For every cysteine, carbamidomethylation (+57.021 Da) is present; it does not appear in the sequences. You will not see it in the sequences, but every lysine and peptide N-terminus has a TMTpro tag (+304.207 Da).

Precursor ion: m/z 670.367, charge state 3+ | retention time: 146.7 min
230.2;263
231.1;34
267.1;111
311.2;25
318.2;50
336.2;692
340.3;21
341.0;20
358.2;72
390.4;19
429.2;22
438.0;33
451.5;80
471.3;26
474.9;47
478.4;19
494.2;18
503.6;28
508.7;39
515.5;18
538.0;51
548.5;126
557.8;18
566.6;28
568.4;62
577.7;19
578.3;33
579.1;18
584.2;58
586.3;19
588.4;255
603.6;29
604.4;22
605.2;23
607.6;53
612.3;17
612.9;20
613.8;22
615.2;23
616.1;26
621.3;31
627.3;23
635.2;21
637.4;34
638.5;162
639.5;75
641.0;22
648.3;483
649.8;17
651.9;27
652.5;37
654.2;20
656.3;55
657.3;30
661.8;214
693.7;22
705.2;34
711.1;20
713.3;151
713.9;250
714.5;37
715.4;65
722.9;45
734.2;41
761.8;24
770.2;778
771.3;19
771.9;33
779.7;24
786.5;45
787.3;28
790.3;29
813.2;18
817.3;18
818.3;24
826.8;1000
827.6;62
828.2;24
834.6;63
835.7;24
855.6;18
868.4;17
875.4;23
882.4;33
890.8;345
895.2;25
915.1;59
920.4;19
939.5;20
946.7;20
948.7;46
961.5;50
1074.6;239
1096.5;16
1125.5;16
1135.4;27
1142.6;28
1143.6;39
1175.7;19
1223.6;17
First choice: YGLPVNFQAMLLQPN
Match probability: 0.90
PTMs: only the fixed ones; Molecular formula: C87[13C]7H146N20[15N]2O24S; Calculated mass: 2008.0777 Da; Bonds covered: 10 of 14; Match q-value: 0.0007; Precursor neutral mass: 2008.079 Da; Cleavage: one end was not made by the enzyme; Residues the ladder does not order: Y1-L3, P4-V5, P14-N15
Fragment assignments: y2 230.2, y3 358.2, y4 471.3, y5 584.2, y6 715.4, y7 786.5, b3 638.5, b5 834.6, b6 948.7, b7^2 548.5, b9^2 648.3, b10^2 713.9, b11^2 770.2, b12^2 826.8, b13^2 890.8, b3 13C 639.5, y7 13C 787.3, b5 13C 835.7

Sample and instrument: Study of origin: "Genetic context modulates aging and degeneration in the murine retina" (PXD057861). In terms of species, the sample is from Mus musculus. Recorded for this sample: material: retina; mixed conditions: nine mouse strains at 4, 12 and 18 months, both sexes, plus pooled carrier channel. Peptides were generated by digestion with trypsin. Acquisition details: instrument Orbitrap Eclipse, fragmentation CID. Fragment masses are of low resolution, good to about 0.5 m/z.